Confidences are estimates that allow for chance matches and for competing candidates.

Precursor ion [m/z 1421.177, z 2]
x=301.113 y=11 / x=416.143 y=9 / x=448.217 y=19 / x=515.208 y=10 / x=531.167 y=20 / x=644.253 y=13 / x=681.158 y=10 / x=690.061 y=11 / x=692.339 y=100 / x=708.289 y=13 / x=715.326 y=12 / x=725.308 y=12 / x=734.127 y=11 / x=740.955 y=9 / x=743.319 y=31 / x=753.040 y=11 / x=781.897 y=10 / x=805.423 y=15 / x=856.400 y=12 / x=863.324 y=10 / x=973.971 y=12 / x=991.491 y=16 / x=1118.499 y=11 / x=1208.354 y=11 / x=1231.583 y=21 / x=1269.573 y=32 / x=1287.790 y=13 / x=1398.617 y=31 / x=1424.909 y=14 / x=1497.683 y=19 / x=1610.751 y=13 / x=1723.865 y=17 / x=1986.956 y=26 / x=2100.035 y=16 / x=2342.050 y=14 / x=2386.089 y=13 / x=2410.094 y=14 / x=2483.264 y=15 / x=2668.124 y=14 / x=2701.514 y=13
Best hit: LDDDGQVIFDLLVEYDGELPFWDK
Reliability: high
Modifications: none
Molecular formula: C132H189N27O43
Calculated mass: 2840.3433 Da
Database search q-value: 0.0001
Protein match: Conserved virulence factor B (cvfB, Q99U93)
Protein's organism: Staphylococcus aureus
Observed mass: 2840.339 Da
Residues the ladder does not order: L1-Q6, F9-D10, Y15-D16, G17-E18, P20-F21, W22-K24
Interpreted peaks: {"y3": 448.217, "y5": 692.339, "y6": 805.423, "y8": 991.491, "y10": 1269.573, "y11": 1398.617, "y12": 1497.683, "y13": 1610.751, "y14": 1723.865, "b6": 644.253, "b7": 743.319, "b8": 856.400, "b10": 1118.499, "b11": 1231.583, "b7-18": 725.308, "a7": 715.326, "int DGQ": 301.113, "int DDGQ": 416.143}

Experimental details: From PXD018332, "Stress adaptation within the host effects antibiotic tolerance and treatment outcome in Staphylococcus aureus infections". Source organism: Staphylococcus aureus. Recorded for this sample: extract: insoluble protein fraction, trypsin digest. Digestion of the proteins employed trypsin. The instrument used was Q Exactive.